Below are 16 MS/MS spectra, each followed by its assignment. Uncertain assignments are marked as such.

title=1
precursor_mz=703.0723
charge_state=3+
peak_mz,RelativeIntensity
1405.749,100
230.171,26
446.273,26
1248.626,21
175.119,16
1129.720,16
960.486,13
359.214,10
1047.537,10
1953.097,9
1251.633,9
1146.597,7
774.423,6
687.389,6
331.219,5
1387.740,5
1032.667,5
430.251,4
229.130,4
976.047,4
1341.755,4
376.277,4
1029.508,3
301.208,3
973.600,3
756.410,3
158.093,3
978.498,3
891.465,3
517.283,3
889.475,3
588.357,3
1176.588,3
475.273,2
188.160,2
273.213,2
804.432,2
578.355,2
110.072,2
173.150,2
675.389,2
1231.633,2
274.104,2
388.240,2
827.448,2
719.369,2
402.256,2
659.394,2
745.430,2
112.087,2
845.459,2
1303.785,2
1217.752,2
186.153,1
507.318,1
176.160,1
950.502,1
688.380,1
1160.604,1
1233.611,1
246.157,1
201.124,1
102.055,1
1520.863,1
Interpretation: [TMT6plex]-ASSLSESSPPK[TMT6plex]AMK[TMT6plex] - 99%
Error: -0.6 ppm
From protein: LIM domain and actin-binding protein 1 (LIMA1, Q9UHB6)
Taxon: Homo sapiens
Fragment ions:
- y1, 376.28
- y2, 507.32
- y3, 578.36
- y5, 1032.67
- y6, 1129.72
- y8, 1303.79
- b1, 301.21
- b2, 388.24
- b3, 475.27
- b4, 588.36
- b5, 675.39
- b6, 804.43
- b7, 891.47
- b8, 978.50
- b8-H2O, 960.49
- a1, 273.21
- a8, 950.50
- imm(E), 102.06
- whole tag, 230.17

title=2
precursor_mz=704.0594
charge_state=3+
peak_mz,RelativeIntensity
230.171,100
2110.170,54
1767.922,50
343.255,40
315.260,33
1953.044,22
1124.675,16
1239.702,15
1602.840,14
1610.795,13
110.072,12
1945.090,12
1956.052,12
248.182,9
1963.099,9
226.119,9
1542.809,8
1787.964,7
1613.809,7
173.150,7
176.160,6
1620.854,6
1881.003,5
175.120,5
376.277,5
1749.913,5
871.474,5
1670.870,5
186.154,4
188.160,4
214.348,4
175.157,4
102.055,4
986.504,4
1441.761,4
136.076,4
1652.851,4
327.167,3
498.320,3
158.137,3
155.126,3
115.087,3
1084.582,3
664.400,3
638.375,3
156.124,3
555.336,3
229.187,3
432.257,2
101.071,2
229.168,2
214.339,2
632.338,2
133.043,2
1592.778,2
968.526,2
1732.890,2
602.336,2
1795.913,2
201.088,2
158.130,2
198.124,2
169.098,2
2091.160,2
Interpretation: [TMT6plex]-LPQTSDDEK[TMT6plex]K[TMT6plex]DF - 99%
Error: +0.1 ppm
From protein: SRA stem-loop-interacting RNA-binding protein, mitochondrial (SLIRP, Q9GZT3)
Taxon: Homo sapiens
Fragment ions:
- y3, 638.38
- y4^2+, 498.32
- y5, 1124.68
- y6, 1239.70
- y8, 1441.76
- y9, 1542.81
- y10, 1670.87
- y11, 1767.92
- b1, 343.26
- b6, 871.47
- b7, 986.50
- b11, 1945.09
- y10-H2O, 1652.85
- y11-H2O, 1749.91
- a1, 315.26
- p, 2110.17
- internal PQT, 327.17
- internal DEK[TMT6plex], 602.34
- imm(Q), 101.07
- imm(E), 102.06
- whole tag, 230.17

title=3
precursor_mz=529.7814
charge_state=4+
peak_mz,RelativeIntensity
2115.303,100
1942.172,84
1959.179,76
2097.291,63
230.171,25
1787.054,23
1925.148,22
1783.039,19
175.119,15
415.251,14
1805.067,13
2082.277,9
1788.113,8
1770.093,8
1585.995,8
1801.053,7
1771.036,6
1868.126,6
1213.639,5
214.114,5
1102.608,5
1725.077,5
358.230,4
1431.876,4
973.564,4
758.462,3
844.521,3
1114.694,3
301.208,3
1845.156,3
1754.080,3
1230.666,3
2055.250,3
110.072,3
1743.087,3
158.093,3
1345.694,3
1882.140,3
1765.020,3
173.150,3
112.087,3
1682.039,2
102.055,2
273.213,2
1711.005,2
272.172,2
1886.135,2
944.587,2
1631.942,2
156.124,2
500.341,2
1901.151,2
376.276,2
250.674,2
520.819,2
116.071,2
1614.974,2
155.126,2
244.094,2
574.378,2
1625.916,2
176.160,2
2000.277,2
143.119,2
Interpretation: [TMT6plex]-QGINEDQEESQK[TMT6plex]PR - 90%
Error: +0.1 ppm
From protein: tRNA methyltransferase 10 homolog A (TRMT10A, Q8TBZ6)
Taxon: Homo sapiens
Fragment ions:
- y1, 175.12
- y2, 272.17
- y5, 844.52
- y6, 973.56
- y7, 1102.61
- y8, 1230.67
- y9, 1345.69
- b1, 358.23
- b2, 415.25
- y1-NH3, 158.09
- y8-NH3, 1213.64
- a3, 500.34
- imm(E), 102.06
- imm(R-NH3), 112.09
- whole tag, 230.17

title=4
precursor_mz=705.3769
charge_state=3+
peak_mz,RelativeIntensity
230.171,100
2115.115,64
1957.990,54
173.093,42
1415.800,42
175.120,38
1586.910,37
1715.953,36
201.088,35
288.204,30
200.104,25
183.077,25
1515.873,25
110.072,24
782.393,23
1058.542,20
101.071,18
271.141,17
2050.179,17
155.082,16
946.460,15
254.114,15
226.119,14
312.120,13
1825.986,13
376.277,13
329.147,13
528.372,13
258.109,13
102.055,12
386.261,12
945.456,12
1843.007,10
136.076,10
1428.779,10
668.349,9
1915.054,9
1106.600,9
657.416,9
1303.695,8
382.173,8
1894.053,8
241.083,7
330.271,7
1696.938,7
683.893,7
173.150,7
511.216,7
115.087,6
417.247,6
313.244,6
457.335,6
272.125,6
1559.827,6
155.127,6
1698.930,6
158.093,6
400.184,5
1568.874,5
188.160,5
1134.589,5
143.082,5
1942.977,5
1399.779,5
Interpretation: [TMT6plex]-C[Carbamidomethyl]EEK[TMT6plex]ETLTC[Carbamidomethyl]EK[TMT6plex] - 60%
Fragment ions:
- y1, 376.28
- b5, 1134.59
- imm(E), 102.06
- whole tag, 230.17

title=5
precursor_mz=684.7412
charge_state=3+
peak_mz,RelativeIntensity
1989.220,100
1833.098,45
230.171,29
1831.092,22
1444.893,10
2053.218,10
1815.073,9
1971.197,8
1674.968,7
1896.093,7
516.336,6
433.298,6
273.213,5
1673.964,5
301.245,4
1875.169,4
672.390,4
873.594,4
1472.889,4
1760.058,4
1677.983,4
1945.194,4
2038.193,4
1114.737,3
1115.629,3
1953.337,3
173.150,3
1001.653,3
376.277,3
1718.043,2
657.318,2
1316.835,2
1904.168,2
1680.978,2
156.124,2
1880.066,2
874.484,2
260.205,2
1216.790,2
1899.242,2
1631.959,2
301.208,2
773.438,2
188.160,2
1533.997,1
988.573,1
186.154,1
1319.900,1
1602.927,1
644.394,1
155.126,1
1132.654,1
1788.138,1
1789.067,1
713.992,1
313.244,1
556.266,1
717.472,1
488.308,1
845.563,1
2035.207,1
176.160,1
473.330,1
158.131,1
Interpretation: [Acetyl]-ASNK[TMT6plex]TTLQK[TMT6plex]M[Oxidation]GK[TMT6plex] - 90%
Error: +0.0 ppm
From protein: Chromobox protein homolog 3 (CBX3, Q13185)
Taxon: Homo sapiens
Fragment ions:
- y1, 376.28
- y2, 433.30
- b4, 672.39
- b5, 773.44
- b6, 874.48
- b8, 1115.63
- b9, 1472.89
- y3-CH4SO, 516.34
- y4-CH4SO, 873.59
- y5-CH4SO, 1001.65
- y6-CH4SO, 1114.74
- y8-CH4SO, 1316.84
- y10-CH4SO, 1788.14
- y11-CH4SO, 1875.17
- a4, 644.39
- a9, 1444.89
- whole tag, 230.17

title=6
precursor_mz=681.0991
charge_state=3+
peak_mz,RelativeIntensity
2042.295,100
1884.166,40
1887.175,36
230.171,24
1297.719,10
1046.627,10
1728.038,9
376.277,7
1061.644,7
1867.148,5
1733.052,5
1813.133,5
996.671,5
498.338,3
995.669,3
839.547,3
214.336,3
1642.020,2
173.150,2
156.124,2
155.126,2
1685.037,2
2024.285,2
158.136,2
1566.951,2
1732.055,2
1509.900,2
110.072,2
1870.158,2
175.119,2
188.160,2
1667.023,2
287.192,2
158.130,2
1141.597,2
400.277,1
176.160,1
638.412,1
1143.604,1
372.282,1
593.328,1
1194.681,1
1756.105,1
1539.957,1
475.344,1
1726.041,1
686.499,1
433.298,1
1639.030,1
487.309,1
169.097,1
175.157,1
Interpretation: [TMT6plex]-GLSSK[TMT6plex]DK[TMT6plex]YVK[TMT6plex] - 90%
Error: +0.0 ppm
From protein: Extended synaptotagmin-1 (ESYT1, Q9BSJ8)
Taxon: Homo sapiens
Fragment ions:
- y1, 376.28
- y2, 475.34
- y3, 638.41
- y4, 995.67
- y4^2+, 498.34
- y8, 1642.02
- b1, 287.19
- b2, 400.28
- b3, 487.31
- b6, 1046.63
- b8, 1566.95
- a2, 372.28
- whole tag, 230.17

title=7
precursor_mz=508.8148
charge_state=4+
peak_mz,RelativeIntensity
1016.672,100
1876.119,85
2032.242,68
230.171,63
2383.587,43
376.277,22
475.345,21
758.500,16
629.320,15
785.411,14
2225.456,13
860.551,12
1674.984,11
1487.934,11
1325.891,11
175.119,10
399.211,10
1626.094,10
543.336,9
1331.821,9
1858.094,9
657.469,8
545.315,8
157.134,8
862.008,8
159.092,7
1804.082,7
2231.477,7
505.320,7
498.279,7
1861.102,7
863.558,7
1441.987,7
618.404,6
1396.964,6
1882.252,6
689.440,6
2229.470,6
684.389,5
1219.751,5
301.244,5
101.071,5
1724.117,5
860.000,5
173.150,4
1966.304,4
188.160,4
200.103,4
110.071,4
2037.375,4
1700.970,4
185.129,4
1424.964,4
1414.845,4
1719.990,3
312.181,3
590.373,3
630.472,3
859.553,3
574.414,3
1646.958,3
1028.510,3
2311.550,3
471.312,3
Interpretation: [TMT6plex]-TVDRLNK[TMT6plex]ELEK[TMT6plex] - 90%
Error: +0.2 ppm
From protein: Cingulin (CGN, Q9P2M7)
Taxon: Homo sapiens
Fragment ions:
- y1, 376.28
- y2, 505.32
- y3, 618.40
- y8, 1487.93
- b3, 545.32
- b8, 1414.85
- b4-NH3, 684.39
- p, 2032.24
- whole tag, 230.17

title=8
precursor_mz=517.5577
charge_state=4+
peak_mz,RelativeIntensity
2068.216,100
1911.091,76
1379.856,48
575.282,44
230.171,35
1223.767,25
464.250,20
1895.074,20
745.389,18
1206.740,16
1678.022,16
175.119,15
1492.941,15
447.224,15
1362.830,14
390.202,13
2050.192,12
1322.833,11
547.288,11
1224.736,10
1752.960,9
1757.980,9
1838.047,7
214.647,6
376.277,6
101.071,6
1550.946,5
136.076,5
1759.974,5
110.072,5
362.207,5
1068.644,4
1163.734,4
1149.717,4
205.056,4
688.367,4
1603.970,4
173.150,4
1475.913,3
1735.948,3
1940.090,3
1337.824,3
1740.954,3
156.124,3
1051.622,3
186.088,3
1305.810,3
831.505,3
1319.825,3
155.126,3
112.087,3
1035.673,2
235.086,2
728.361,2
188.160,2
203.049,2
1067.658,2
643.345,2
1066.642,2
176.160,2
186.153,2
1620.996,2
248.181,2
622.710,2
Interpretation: [TMT6plex]-C[Carbamidomethyl]GQLGVGNYK[TMT6plex]K[TMT6plex]R - 99%
Error: -0.5 ppm
From protein: Serine/threonine-protein kinase Nek9 (NEK9, Q8TD19)
Taxon: Homo sapiens
Fragment ions:
- y1, 175.12
- y6, 1223.77
- y7, 1322.83
- y8, 1379.86
- y9, 1492.94
- y10, 1621.00
- y11, 1678.02
- b1, 390.20
- b2, 447.22
- b3, 575.28
- b4, 688.37
- b5, 745.39
- y4-NH3, 1035.67
- y5-NH3, 1149.72
- y6-NH3, 1206.74
- y7-NH3, 1305.81
- y8-NH3, 1362.83
- y9-NH3, 1475.91
- y10-NH3, 1603.97
- b5-NH3, 728.36
- a1, 362.21
- a3, 547.29
- internal GQ, 186.09
- imm(Q), 101.07
- imm(R-NH3), 112.09
- imm(Y), 136.08
- whole tag, 230.17

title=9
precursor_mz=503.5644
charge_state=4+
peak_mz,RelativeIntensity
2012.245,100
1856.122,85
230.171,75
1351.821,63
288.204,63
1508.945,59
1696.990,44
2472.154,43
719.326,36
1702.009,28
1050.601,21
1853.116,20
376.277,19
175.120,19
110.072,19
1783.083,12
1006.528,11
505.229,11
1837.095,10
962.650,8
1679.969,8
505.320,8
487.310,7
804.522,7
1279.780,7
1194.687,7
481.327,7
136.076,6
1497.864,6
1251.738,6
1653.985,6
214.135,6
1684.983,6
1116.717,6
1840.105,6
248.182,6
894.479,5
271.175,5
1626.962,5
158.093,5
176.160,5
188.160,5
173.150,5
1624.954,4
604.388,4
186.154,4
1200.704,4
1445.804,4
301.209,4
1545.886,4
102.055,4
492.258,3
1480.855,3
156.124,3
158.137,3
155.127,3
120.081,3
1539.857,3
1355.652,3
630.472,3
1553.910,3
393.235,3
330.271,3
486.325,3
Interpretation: [TMT6plex]-AK[TMT6plex]NYDK[TMT6plex]VEK[TMT6plex] - 90%
Error: -0.0 ppm
From protein: Cleavage stimulation factor subunit 3 (CSTF3, Q12996)
Taxon: Homo sapiens
Fragment ions:
- y1, 376.28
- y2, 505.32
- y3, 604.39
- y4^2+, 481.33
- b1, 301.21
- b5, 1050.60
- y2-H2O, 487.31
- a2, 630.47
- imm(E), 102.06
- imm(Y), 136.08
- whole tag, 230.17

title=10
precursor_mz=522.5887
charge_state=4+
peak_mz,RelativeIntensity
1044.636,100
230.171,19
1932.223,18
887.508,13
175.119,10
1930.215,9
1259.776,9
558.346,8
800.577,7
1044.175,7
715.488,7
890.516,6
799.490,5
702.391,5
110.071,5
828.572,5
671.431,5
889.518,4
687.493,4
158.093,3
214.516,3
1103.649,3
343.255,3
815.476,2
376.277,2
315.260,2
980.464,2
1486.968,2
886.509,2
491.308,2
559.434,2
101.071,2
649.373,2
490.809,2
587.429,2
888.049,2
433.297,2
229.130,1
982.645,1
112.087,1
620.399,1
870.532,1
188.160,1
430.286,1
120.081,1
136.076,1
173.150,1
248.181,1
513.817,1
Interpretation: [TMT6plex]-K[TMT6plex]QLPGVK[TMT6plex]SEGK[TMT6plex] - 90%
Error: -1.4 ppm
From protein: Poly [ADP-ribose] polymerase 1 (PARP1, P09874)
Taxon: Homo sapiens
Fragment ions:
- y1, 376.28
- y2, 433.30
- y4, 649.37
- y8, 1259.78
- b1, 587.43
- b2, 715.49
- b3, 828.57
- b5, 982.65
- a1, 559.43
- a2, 687.49
- a3, 800.58
- p^2+, 1044.18
- imm(Q), 101.07
- whole tag, 230.17

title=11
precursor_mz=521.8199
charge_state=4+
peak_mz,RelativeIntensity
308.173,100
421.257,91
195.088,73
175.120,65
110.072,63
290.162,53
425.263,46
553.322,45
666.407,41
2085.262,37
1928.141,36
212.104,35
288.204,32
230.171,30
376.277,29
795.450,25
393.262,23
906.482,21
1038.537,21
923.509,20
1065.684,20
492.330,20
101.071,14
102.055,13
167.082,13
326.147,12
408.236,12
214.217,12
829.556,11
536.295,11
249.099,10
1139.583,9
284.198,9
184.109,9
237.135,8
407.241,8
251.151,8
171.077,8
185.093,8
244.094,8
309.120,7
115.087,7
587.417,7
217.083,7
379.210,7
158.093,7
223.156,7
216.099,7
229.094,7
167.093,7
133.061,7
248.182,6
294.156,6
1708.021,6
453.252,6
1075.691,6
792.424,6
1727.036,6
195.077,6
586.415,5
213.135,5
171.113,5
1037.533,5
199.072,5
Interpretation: [TMT6plex]-EK[TMT6plex]LPRPLTSSASAIR - 90%
Error: -0.7 ppm
From protein: PHD finger protein 14 (PHF14, O94880)
Taxon: Homo sapiens
Fragment ions:
- y1, 175.12
- y2, 288.20
- y8, 792.42
- b3, 829.56
- y1-NH3, 158.09
- b5-NH3, 1065.68
- b12-H2O, 1708.02
- imm(E), 102.06
- whole tag, 230.17

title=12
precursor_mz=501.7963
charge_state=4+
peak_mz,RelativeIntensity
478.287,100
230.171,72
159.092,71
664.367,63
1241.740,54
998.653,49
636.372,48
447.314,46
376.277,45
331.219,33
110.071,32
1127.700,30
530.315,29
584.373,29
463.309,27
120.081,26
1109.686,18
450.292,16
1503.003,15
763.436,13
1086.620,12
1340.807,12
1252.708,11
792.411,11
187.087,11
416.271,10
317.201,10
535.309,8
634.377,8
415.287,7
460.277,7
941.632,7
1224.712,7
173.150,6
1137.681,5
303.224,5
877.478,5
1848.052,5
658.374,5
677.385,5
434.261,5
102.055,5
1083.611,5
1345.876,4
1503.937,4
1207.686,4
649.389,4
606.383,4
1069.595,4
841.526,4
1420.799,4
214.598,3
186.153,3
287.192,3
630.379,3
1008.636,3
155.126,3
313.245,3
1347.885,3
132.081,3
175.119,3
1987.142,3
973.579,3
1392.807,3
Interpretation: [TMT6plex]-TFWVNEGK[TMT6plex]HAK[TMT6plex] - 99%
Error: -0.0 ppm
From protein: Obscurin-like protein 1 (OBSL1, O75147)
Taxon: Homo sapiens
Fragment ions:
- y1, 376.28
- y2, 447.31
- y3, 584.37
- y4, 941.63
- y5, 998.65
- y6, 1127.70
- y7, 1241.74
- y8, 1340.81
- b1, 331.22
- b2, 478.29
- b3, 664.37
- b4, 763.44
- b5, 877.48
- b8, 1420.80
- y6-H2O, 1109.69
- y7-NH3, 1224.71
- b2-H2O, 460.28
- a1, 303.22
- a2, 450.29
- a3, 636.37
- a8, 1392.81
- internal GK[TMT6plex], 415.29
- internal NEGK[TMT6plex], 658.37
- imm(E), 102.06
- imm(H), 110.07
- imm(F), 120.08
- imm(W), 159.09
- whole tag, 230.17

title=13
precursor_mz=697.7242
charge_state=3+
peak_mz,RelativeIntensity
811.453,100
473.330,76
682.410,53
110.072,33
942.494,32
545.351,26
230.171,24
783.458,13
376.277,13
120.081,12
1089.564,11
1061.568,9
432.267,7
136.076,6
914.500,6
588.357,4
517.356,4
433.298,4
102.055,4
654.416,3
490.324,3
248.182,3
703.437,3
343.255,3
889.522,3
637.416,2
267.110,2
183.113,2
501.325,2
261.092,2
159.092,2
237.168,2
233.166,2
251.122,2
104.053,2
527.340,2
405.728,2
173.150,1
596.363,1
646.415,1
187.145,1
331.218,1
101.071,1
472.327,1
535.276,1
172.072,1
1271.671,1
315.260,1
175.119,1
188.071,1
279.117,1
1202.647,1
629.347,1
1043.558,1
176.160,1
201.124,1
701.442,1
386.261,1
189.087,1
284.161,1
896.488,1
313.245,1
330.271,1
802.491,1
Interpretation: [TMT6plex]-TTIHEMFLSTLDPK[TMT6plex] - 99%
Error: +1.0 ppm
From protein: Acyl-coenzyme A thioesterase 9, mitochondrial (ACOT9, Q9Y305)
Taxon: Homo sapiens
Fragment ions:
- y1, 376.28
- y2, 473.33
- y2^2+, 237.17
- y3, 588.36
- y4, 701.44
- y5, 802.49
- y6, 889.52
- b1, 331.22
- b2, 432.27
- b3, 545.35
- b4, 682.41
- b5, 811.45
- b6, 942.49
- b7, 1089.56
- b8, 1202.65
- b3-H2O, 527.34
- b9-H2O, 1271.67
- a3, 517.36
- a4, 654.42
- a5, 783.46
- a6, 914.50
- a7, 1061.57
- internal LS-H2O, 183.11
- internal ST, 189.09
- internal LS, 201.12
- internal MF-CO, 251.12
- internal EM, 261.09
- internal HE, 267.11
- internal MF, 279.12
- imm(E), 102.06
- imm(M), 104.05
- imm(H), 110.07
- imm(F), 120.08
- whole tag, 230.17

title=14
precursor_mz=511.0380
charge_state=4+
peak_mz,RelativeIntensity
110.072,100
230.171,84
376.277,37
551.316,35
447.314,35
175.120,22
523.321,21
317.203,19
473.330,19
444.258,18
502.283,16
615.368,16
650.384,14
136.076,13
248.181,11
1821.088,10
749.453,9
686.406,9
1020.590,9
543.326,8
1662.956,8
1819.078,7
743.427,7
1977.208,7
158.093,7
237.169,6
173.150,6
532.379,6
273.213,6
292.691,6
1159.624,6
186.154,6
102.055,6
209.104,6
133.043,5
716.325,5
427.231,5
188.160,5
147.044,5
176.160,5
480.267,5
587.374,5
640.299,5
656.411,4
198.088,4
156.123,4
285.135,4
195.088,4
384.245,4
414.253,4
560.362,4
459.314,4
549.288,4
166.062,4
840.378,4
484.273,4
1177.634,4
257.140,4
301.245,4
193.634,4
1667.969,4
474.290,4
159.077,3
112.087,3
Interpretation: [TMT6plex]-SPHVVFHGSAHLVPTAR - 99%
Error: +0.4 ppm
From protein: Obscurin-like protein 1 (OBSL1, O75147)
Taxon: Homo sapiens
Fragment ions:
- y1, 175.12
- y4, 444.26
- y5, 543.33
- y6, 656.41
- b1, 317.20
- b2, 414.25
- b3, 551.32
- b4, 650.38
- b5, 749.45
- b9, 1177.63
- y1-NH3, 158.09
- y4-NH3, 427.23
- b9-H2O, 1159.62
- a3, 523.32
- imm(H), 110.07
- imm(R-NH3), 112.09
- whole tag, 230.17

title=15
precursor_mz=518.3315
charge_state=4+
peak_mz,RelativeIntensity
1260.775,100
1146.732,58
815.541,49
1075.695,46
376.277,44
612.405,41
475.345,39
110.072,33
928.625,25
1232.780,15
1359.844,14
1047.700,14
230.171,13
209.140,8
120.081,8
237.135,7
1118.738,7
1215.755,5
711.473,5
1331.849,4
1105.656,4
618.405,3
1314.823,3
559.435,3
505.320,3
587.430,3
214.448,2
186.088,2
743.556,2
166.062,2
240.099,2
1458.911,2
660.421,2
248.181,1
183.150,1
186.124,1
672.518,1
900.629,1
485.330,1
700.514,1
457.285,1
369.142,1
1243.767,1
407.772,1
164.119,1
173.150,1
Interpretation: [TMT6plex]-K[TMT6plex]LDLFANVVHVK[TMT6plex] - 99%
Error: -0.0 ppm
From protein: Isocitrate dehydrogenase [NAD] subunit beta, mitochondrial (IDH3B, O43837)
Taxon: Homo sapiens
Fragment ions:
- y1, 376.28
- y2, 475.35
- y3, 612.41
- y4, 711.47
- b1, 587.43
- b2, 700.51
- b3, 815.54
- b4, 928.63
- b5, 1075.70
- b6, 1146.73
- b7, 1260.78
- b8, 1359.84
- b9, 1458.91
- a1, 559.44
- a2, 672.52
- a4, 900.63
- a5, 1047.70
- a6, 1118.74
- a7, 1232.78
- a8, 1331.85
- internal AN, 186.09
- internal VH-CO, 209.14
- internal VH, 237.14
- imm(H), 110.07
- imm(F), 120.08
- whole tag, 230.17

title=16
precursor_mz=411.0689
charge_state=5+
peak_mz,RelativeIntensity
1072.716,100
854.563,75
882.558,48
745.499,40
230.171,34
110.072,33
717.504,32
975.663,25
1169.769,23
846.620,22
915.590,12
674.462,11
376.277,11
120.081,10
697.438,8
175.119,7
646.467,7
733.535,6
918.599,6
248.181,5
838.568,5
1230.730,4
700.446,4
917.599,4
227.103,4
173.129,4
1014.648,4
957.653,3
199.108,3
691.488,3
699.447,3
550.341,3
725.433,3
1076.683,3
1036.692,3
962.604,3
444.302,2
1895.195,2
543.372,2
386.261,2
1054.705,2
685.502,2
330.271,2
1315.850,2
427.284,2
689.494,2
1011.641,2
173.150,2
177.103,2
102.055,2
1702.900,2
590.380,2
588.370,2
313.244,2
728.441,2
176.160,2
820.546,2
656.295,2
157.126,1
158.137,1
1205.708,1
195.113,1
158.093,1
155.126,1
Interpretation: [TMT6plex]-SK[TMT6plex]AHPPELK[TMT6plex]K[TMT6plex] - 99%
Error: +0.3 ppm
Fragment ions:
- y1, 376.28
- y2, 733.54
- y3, 846.62
- y4, 975.66
- y5, 1072.72
- y6, 1169.77
- b2, 674.46
- b3, 745.50
- b4, 882.56
- b7, 1205.71
- y4-H2O, 957.65
- y5-H2O, 1054.71
- a2, 646.47
- a3, 717.50
- a4, 854.56
- internal PP, 195.11
- internal PE-CO, 199.11
- internal PE, 227.10
- imm(E), 102.06
- imm(H), 110.07
- whole tag, 230.17

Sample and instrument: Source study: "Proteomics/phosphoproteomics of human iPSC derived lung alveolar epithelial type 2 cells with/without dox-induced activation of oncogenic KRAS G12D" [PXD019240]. Sample species: Homo sapiens. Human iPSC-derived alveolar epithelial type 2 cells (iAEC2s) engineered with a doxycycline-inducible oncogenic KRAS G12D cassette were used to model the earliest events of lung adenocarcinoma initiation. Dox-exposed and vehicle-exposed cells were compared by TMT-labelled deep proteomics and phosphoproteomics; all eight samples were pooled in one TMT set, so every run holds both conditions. Protein cleavage by trypsin. Run on Q Exactive HF-X. Where isotope peaks gave a fragment's charge, it was converted to its singly charged m/z.